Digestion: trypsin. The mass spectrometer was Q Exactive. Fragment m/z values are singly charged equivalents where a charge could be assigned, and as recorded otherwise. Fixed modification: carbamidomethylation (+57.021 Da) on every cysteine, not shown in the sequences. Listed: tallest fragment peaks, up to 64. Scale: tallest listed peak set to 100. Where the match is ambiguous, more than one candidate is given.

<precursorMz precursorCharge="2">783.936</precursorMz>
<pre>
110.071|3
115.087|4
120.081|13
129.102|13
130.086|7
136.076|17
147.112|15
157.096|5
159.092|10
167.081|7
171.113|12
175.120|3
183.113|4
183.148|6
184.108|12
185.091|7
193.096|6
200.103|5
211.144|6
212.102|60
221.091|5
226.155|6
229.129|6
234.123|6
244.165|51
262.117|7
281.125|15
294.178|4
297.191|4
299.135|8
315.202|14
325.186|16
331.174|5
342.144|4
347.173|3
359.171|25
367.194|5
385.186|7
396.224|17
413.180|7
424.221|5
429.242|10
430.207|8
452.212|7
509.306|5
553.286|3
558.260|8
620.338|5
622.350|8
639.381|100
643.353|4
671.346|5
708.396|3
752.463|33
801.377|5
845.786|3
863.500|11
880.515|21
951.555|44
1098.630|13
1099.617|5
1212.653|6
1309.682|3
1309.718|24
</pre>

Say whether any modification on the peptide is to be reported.
None to report.

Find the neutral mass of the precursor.
1565.857 Da, obtained as 2 × (m/z − 1.00728).

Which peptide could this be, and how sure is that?
LGSPNFAQLPINAPK - very strong, 99%

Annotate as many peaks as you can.
120.081 -> immonium F; 129.102 -> y1-H2O; 130.086 -> y1-NH3; 147.112 -> y1; 157.096 -> SP-CO internal; 167.081 -> SP-H2O internal; 171.113 -> b2; 183.148 -> LP-CO internal; 184.108 -> PN-CO internal; 185.091 -> SP internal; 200.103 -> AQ internal; 211.144 -> LP internal; 212.102 -> PN internal; 226.155 -> y2-H2O; 234.123 -> NF-CO internal; 244.165 -> y2; 262.117 -> NF internal; 281.125 -> SPN-H2O internal; 297.191 -> y3-H2O; 299.135 -> SPN internal; 315.202 -> y3; 325.186 -> PIN internal; 359.171 -> PNF internal; 396.224 -> PINA internal; 429.242 -> y4; 430.207 -> PNFA internal; 452.212 -> b5-NH3; 622.350 -> y6-NH3; 639.381 -> y6; 671.346 -> PNFAQL internal; 752.463 -> y7; 863.500 -> y8-NH3; 880.515 -> y8; 951.555 -> y9; 1098.630 -> y10; 1212.653 -> y11; 1309.718 -> y12

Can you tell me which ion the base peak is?
The peak at m/z 639.381 comes from y6, that is, the last 6 residues (PINAPK), charge 1+.

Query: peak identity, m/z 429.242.
The signal at m/z 429.242 is annotated y4: the last 4 residues (NAPK), charge 1+.